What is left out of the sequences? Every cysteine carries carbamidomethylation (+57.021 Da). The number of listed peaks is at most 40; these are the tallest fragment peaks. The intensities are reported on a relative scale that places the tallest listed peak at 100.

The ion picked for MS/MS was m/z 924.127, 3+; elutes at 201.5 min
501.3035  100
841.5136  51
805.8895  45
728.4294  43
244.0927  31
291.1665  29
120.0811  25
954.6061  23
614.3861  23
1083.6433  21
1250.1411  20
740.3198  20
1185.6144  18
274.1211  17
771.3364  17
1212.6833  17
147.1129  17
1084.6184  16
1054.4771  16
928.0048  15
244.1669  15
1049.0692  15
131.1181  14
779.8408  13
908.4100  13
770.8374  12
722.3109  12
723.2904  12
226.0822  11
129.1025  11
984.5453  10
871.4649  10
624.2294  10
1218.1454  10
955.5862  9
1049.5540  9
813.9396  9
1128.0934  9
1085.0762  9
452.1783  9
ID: QPNEN(deam)GVSVQNENFEEIINLPIGSK (moderate, 70%); or QPN(deam)ENGVSVQNENFEEIINLPIGSK (very low, 10%); or Q(deam)PNENGVSVQNENFEEIINLPIGSK (very low, 5%)
Protein's organism: Homo sapiens
Fragment matches for the first candidate: {"120.0811": "immonium F", "129.1025": "y(1)-H2O", "147.1129": "y(1)", "226.0822": "internal-NE-H2O", "244.0927": "internal-NE", "291.1665": "y(3)", "452.1783": "b(4)-NH3", "501.3035": "y(5)", "614.3861": "y(6)", "624.2294": "b(6)-NH3", "722.3109": "b(7)-H2O", "723.2904": "b(7)-NH3", "728.4294": "y(7)", "740.3198": "b(7)", "841.5136": "y(8)", "908.4100": "b(9)-H2O", "954.6061": "y(9)", "1054.4771": "b(10)", "1083.6433": "y(10)", "1212.6833": "y(11)"}

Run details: Sample species: Homo sapiens. Experimental condition: material: colorectal tissue, microdissected cells (FFPE); clinical group: adenoma. Cleaved with trypsin. Dissociation method: HCD.